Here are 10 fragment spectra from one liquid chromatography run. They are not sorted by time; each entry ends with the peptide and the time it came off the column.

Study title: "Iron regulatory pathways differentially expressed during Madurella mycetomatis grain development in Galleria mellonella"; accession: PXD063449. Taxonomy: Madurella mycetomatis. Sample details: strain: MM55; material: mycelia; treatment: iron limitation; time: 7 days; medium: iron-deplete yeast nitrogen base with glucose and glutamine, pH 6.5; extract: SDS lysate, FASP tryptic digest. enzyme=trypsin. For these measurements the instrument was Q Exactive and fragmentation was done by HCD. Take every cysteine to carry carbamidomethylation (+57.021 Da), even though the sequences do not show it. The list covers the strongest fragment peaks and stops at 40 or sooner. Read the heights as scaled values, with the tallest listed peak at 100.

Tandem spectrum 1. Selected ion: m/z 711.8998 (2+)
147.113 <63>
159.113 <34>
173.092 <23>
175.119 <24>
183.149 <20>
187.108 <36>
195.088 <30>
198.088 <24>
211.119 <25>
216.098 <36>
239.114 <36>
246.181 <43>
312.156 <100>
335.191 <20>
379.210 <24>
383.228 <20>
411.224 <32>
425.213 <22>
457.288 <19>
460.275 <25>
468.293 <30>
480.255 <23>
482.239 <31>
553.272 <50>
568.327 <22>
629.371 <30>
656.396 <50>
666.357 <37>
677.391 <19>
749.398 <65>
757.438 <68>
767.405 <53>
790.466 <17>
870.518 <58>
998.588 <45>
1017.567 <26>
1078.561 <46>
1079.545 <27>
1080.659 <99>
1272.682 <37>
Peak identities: 147.113: y1 +K, 246.181: y2 +V, 460.275: y4 +DV, 656.396: y6 +PV, 757.438: y7 +T, 870.518: y8 +L, 998.588: y10 +GA, 568.327: y11^2 +H, 187.108: b2 +SV, 425.213: b4 +TH, 482.239: b5 +G, 553.272: b6 +A, 666.357: b7 +L, 767.405: b8 +T, 1078.561: b11 +PVD, 749.398: b8-H2O, 159.113: a2, 195.088: internal-HG, 211.119: internal-TH-CO, 239.114: internal-TH, 312.156: internal-PVD, 379.210: internal-HGAL, 383.228: internal-ALTP, 411.224: internal-PVDV
Possible identities:
* SVTHGALTPVDVVK, probability 99%
RT: 28.8 min

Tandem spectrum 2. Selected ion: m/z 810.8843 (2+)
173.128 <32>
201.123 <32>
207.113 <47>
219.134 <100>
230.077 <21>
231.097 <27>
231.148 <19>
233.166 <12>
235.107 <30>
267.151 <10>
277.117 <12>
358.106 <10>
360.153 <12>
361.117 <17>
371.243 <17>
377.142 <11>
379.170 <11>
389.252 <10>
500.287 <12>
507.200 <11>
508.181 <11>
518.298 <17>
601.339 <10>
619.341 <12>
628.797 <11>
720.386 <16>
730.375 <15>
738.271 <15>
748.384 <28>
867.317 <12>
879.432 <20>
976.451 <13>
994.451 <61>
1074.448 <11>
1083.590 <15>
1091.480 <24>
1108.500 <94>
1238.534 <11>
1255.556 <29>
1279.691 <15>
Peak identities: 219.134: y2 +SL, 389.252: b3 +KLF, 518.298: b4 +E, 619.341: b5 +T, 748.384: b6 +E, 879.432: b7 +M, 994.451: b8 +D, 1108.500: b9 +N, 1255.556: b10 +F, 201.123: y2-H2O, 371.243: b3-H2O, 500.287: b4-H2O, 601.339: b5-H2O, 730.375: b6-H2O, 976.451: b8-H2O, 1091.480: b9-NH3, 1238.534: b10-NH3, 720.386: a6, 207.113: internal-FS-CO, 230.077: internal-DN, 231.097: internal-ET, 235.107: internal-FS, 277.117: internal-FE, 361.117: internal-MDN, 377.142: internal-DNF, 508.181: internal-MDNF
Possible identities:
* KLFETEMDNFFSL, probability 99%
RT: 88.6 min

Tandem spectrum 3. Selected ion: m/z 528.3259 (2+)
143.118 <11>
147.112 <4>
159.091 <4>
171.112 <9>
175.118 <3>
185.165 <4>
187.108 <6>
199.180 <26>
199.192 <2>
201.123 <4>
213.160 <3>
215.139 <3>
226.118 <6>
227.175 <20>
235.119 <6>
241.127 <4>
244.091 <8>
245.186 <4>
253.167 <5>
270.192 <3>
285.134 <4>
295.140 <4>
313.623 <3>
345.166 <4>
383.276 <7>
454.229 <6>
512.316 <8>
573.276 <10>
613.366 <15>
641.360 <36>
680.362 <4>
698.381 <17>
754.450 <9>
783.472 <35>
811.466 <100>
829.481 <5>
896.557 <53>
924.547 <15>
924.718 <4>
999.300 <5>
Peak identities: 245.186: y2 +LL, 829.481: y7, 227.175: b2 +LL, 383.276: b3 +R, 512.316: b4 +E, 641.360: b5 +E, 754.450: b6 +L, 811.466: b7 +G, 924.547: b8 +L, 199.180: a2, 613.366: a5, 783.472: a7, 896.557: a8, 143.118: internal-LG-CO, 171.112: internal-LG, 270.192: internal-LR
Possible identities:
* LLREELGLL, probability 99%
RT: 60.6 min

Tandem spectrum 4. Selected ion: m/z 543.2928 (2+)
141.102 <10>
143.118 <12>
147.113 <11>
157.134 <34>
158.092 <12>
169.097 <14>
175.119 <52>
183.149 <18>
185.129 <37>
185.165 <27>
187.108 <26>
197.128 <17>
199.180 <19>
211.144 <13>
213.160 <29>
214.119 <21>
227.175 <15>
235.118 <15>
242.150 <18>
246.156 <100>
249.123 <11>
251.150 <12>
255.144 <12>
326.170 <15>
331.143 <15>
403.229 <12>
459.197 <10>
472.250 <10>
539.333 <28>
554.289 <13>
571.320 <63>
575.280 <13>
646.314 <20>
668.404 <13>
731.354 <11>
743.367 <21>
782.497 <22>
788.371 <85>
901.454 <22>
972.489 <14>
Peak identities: 175.119: y1 +R, 246.156: y2 +A, 571.320: y5 +PLD, 731.354: y6 +C, 788.371: y7 +G, 901.454: y8 +I, 972.489: y9 +A, 185.129: b2 +LA, 158.092: y1-NH3, 554.289: y5-NH3, 157.134: a2, 183.149: internal-PL-CO, 211.144: internal-PL, 242.150: internal-AIG, 326.170: internal-PLD, 331.143: internal-IGC
Possible identities:
* LAIGCPLDAR, probability 99%
RT: 38.7 min

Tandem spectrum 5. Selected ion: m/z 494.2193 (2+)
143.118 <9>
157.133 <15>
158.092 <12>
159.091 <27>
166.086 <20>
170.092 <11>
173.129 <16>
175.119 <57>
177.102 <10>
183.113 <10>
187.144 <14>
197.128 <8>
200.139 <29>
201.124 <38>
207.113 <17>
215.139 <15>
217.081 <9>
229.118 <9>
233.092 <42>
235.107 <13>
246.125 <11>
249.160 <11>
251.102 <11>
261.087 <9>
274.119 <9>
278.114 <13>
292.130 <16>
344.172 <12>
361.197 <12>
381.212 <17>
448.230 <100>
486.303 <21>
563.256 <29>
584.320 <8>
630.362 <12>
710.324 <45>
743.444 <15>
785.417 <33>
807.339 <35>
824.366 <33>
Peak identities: 175.119: y1 +R, 361.197: y2 +W, 448.230: y3 +S, 563.256: y4 +D, 710.324: y5 +F, 824.366: y6 +N, 278.114: b2 +YN, 158.092: y1-NH3, 344.172: y2-NH3, 807.339: y6-NH3, 261.087: b2-NH3, 246.125: internal-SW-CO, 274.119: internal-SW, 159.091: W immonium
Possible identities:
* YNFDSWR, probability 99%
RT: 41.3 min

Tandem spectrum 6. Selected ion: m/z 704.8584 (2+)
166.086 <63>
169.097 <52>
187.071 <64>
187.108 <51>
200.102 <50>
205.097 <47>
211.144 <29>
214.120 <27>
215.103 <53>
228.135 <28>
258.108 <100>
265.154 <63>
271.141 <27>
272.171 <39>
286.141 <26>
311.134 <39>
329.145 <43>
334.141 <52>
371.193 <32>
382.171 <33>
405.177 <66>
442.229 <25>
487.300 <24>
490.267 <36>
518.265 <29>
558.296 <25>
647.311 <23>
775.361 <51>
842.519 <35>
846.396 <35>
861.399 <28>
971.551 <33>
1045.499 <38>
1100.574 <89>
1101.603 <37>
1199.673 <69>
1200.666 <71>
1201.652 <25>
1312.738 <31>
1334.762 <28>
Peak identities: 166.086: y1 +F, 265.154: y2 +V, 205.097: b2 +FG, 334.141: b3 +E, 405.177: b4 +A, 518.265: b5 +I, 647.311: b6 +E, 775.361: b7 +Q, 846.396: b8 +A, 1045.499: b10 +QA, 490.267: a5, 258.108: internal-GEA, 271.141: internal-AQA, 311.134: internal-EQA-H2O, 329.145: internal-EQA, 371.193: internal-IEQ, 442.229: internal-AIEQ
Possible identities:
* FGEAIEQAQAVVF, probability 99%
RT: 79.5 min

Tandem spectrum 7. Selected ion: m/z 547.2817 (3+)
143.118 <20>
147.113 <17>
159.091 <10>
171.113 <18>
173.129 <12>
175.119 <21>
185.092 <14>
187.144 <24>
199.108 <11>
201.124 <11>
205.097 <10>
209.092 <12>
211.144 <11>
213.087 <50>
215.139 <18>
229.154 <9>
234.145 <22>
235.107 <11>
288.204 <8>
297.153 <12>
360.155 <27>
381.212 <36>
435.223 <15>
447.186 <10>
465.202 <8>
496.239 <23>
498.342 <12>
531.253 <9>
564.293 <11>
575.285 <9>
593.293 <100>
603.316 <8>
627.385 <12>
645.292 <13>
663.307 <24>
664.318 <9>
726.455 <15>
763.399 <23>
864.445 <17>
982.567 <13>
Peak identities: 147.113: y1 +K, 234.145: y2 +S, 381.212: y3 +F, 496.239: y4 +D, 593.293: y5 +P, 297.153: y5^2, 763.399: y7 +GL, 864.445: y8 +T, 663.307: b6, 575.285: y5-H2O, 645.292: b6-H2O, 564.293: b11-NH3^2, 143.118: internal-GI-CO, 171.113: internal-GI, 185.092: internal-PD-CO, 187.144: internal-IT-CO, 211.144: internal-LP, 213.087: internal-PD, 215.139: internal-IT, 235.107: internal-YA, 360.155: internal-PDF, 447.186: internal-PDFS
Possible identities:
* NKEYAGITGLPDFSK, probability 99%
RT: 45.3 min

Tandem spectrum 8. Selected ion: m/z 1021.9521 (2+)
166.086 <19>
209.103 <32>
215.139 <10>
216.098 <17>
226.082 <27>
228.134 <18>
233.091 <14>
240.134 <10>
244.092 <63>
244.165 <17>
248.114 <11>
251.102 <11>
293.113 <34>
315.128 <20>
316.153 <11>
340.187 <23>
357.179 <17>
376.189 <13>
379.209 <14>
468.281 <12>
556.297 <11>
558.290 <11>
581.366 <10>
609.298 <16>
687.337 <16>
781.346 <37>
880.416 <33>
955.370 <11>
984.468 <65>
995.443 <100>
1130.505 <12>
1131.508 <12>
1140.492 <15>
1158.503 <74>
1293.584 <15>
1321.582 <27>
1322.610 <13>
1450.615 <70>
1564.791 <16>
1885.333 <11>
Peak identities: 166.086: y1 +F, 209.103: b2 +HA, 379.209: b4 +GL, 609.298: b6 +TE, 781.346: b8 +GD, 880.416: b9 +V, 995.443: b10 +D, 1158.503: b11 +Y, 1450.615: b13 +YE, 248.114: b3-H2O, 1140.492: b11-H2O, 1130.505: a11, 215.139: internal-LT, 216.098: internal-NE-CO, 226.082: internal-NE-H2O, 228.134: internal-IN, 244.092: internal-NE, 293.113: internal-YE, 315.128: internal-NEA, 357.179: internal-EIN, 1131.508: a11 13C
Possible identities:
* HAGLTEGDVDYYEINEAF, probability 99%
RT: 66.9 min

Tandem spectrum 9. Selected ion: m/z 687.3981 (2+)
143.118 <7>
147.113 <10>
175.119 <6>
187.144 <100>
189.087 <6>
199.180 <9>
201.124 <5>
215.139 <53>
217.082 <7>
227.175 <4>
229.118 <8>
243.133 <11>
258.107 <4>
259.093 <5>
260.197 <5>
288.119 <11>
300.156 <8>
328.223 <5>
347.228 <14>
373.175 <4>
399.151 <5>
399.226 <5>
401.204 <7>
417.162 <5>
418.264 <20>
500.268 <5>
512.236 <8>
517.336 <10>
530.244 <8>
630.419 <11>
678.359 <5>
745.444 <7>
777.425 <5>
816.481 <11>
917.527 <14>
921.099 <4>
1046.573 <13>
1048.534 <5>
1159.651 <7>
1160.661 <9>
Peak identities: 147.113: y1 +K, 260.197: y2 +L, 347.228: y3 +S, 418.264: y4 +A, 517.336: y5 +V, 630.419: y6 +L, 745.444: y7 +D, 816.481: y8 +A, 917.527: y9 +T, 1046.573: y10 +E, 1159.651: y11 +L, 215.139: b2 +TL, 328.223: b3 +L, 187.144: a2, 199.180: internal-LL-CO, 201.124: internal-SL, 227.175: internal-LL, 229.118: internal-DL, 243.133: internal-LE, 288.119: internal-TAD, 300.156: internal-ADL, 399.226: internal-ADLV, 401.204: internal-TADL, 417.162: internal-ETAD, 1160.661: y11 13C
Possible identities:
* TLLETADLVASLK, probability 99%
RT: 70.3 min

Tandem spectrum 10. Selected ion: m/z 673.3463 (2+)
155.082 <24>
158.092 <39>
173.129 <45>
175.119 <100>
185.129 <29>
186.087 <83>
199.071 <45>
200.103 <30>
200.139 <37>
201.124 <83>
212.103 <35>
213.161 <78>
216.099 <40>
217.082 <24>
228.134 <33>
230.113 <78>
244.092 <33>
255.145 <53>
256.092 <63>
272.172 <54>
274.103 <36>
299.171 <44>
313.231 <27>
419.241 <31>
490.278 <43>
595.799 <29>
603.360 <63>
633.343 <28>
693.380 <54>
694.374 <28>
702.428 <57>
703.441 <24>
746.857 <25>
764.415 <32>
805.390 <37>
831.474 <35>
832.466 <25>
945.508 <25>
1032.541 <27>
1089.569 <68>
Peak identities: 175.119: y1 +R, 272.172: y2 +P, 419.241: y3 +F, 490.278: y4 +A, 603.360: y5 +L, 702.428: y6 +V, 831.474: y7 +E, 945.508: y8 +N, 1032.541: y9 +S, 1089.569: y10 +G, 186.087: b3 +GAG, 255.145: y2-NH3, 158.092: a3, 200.103: internal-AGA, 216.099: internal-AGS
Possible identities:
* GAGAGSNEVLAFPR, probability 99%
RT: 41.0 min